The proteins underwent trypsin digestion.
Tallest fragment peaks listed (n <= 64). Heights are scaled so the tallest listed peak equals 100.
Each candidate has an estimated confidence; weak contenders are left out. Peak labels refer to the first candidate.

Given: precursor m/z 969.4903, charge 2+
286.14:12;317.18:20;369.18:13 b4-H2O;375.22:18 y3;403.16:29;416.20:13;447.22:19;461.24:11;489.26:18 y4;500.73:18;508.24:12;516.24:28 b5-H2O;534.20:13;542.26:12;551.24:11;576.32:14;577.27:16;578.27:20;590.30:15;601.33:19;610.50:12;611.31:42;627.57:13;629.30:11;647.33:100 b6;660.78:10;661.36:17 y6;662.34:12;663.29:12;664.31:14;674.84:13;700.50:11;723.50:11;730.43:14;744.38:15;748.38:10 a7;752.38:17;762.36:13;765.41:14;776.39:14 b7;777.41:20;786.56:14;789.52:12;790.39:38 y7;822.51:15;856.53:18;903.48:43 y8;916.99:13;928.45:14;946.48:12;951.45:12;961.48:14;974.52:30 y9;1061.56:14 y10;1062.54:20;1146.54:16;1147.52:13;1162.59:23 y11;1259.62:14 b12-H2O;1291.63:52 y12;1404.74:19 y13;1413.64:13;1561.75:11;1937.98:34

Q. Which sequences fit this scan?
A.
* EGLSFIETSALEATNVEK (prob. 0.99)

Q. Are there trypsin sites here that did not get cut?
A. No missed cleavages.